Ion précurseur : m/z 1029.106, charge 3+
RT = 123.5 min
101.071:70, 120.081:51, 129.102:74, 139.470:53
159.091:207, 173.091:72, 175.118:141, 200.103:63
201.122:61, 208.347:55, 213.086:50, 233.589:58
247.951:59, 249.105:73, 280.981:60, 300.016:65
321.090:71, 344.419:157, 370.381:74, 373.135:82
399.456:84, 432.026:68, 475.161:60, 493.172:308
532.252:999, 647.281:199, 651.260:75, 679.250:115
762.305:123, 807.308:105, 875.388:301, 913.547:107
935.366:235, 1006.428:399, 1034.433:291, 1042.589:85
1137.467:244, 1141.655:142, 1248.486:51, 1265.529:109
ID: [Delta:H(2)C(2)]-CFTDWQQVQEDIETAQMMLDDPEMR
Confidence: 0.80
Measured neutral mass: 3084.296 Da
Interpreted peaks:
m/z 101.071: imm. Q
m/z 120.081: imm. F
m/z 159.091: imm. W
m/z 173.091: int. TA
m/z 175.118: y1
m/z 200.103: int. AQ
m/z 213.086: int. DP
m/z 249.105: a2
m/z 373.135: int. QED
m/z 475.161: b4-H2O
m/z 493.172: b4
m/z 532.252: y4
m/z 647.281: y5
m/z 651.260: a5
m/z 679.250: b5
m/z 762.305: y6
m/z 807.308: b6
m/z 875.388: y7
m/z 935.366: b7
m/z 1006.428: y8
m/z 1034.433: b8
m/z 1137.467: y9
m/z 1265.529: y10

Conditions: A multicistronic plasmid carrying several genes relevant to a synthetic cell, forming a partial minimal genome, was expressed in the recombinant PURE cell-free system. Experimental condition: material: cell-free expression reaction (PURE system); time: 16 h at 37 °C; extract: tryptic digest. Enzymatic digestion was performed using trypsin. Instrument for these spectra: Q Exactive.